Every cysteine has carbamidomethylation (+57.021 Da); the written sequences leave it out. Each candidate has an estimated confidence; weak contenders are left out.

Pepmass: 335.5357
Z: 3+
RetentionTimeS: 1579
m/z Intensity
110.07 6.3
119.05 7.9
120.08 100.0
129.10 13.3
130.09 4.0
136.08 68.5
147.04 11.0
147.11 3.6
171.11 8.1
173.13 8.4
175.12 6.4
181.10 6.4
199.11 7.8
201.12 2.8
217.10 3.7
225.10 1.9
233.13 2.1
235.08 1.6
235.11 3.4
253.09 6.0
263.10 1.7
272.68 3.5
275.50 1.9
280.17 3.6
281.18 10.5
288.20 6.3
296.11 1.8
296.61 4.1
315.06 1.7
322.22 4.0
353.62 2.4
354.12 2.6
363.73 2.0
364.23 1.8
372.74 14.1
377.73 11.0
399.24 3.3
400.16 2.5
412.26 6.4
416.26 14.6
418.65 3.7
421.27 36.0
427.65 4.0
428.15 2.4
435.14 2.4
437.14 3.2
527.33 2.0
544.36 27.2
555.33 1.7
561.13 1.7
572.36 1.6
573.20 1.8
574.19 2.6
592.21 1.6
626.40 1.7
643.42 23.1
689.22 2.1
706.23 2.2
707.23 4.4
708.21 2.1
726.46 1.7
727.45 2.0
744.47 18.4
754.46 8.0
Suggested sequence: YPTVKQIR [99%]
Molecular formula: C46H77N13O12
Mass error: +3.8 ppm
Matched intensity: 54%
Bond coverage: 7 of 7
Species: Homo sapiens
Neutral mass: 1003.585 Da
Order not fixed by the main ion series: none
Marked peaks: 136.08 (immonium Y); 171.11 (int. PT-CO); 173.13 (int. TV-CO); 175.12 (y1); 181.10 (int. PT-H2O); 199.11 (int. PT); 201.12 (int. TV); 233.13 (a2); 272.68 (y4++); 281.18 (y7+++); 288.20 (y2); 322.22 (y5++); 363.73 (y6-H2O++); 364.23 (y6-NH3++); 372.74 (y6++); 399.24 (y3-NH3); 412.26 (y7-H2O++); 416.26 (y3); 421.27 (y7++); 527.33 (y4-NH3); 544.36 (y4); 626.40 (y5-NH3); 643.42 (y5); 726.46 (y6-H2O); 727.45 (y6-NH3); 744.47 (y6)

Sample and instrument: The sample was obtained from Homo sapiens. The enzyme used for digestion was trypsin. Fragmentation: HCD.